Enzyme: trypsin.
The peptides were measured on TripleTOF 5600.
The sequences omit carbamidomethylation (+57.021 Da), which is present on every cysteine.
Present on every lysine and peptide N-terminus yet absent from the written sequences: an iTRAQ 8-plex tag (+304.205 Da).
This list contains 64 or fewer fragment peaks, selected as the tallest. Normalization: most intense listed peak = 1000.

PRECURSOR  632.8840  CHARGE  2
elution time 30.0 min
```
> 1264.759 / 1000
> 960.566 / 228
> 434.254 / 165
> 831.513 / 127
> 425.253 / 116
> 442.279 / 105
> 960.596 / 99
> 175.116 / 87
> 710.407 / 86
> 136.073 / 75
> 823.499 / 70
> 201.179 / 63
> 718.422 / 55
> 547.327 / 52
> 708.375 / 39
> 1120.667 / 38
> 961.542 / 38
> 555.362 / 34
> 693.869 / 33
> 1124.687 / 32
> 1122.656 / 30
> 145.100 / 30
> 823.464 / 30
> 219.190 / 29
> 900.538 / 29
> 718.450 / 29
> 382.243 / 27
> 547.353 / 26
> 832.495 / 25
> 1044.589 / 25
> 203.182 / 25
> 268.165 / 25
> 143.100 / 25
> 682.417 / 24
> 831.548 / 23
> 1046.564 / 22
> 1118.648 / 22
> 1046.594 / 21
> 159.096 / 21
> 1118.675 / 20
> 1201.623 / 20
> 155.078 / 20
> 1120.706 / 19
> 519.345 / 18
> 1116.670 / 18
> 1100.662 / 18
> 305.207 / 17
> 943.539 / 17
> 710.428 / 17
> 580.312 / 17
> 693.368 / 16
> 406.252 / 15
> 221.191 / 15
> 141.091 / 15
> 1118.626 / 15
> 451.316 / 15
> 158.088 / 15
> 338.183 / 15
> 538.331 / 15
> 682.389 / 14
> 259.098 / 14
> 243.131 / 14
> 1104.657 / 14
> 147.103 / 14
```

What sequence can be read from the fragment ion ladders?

Precursor neutral mass is 1263.753 Da (m/z 632.8840, charge state 2+).

y ions, from the C-terminus, starting at water plus a proton (19.018):
y1 175.116: +156.098 = R
y 442.279: +267.163 = a stretch that the mass alone does not identify
y 555.362: +113.083 = L/I
y 718.422: +163.060 = Y
y 831.513: +113.091 = L/I
Spacing between the final y ion and MH+: 433.25 = E with the terminal +304.21

b ions: N-terminus first, starting mass one proton (1.007):
b1 434.254: +433.247 = E with the terminal +304.21
b3 710.407: +276.153 = a gap that could be L/I + Y
b4 823.499: +113.092 = L/I

The steps fix ELYL<267.163>R, where a mass stands for residues that they leave open. I and L are not distinguished.

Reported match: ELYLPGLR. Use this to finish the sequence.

Gap 267.163 -> PGL (267.158)
Peptide mass: 1263.749 Da (calculated).

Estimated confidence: confident
Labelled peaks: y1 = 175.116; y4 = 442.279; y5 = 555.362; y6 = 718.422; y7 = 831.513; b1 = 434.254; b3 = 710.407; b4 = 823.499; y4-17 = 425.253; y5-17 = 538.331; a1 = 406.252; a2 = 519.345; a3 = 682.417; prec = 1264.759; internal LPG = 268.165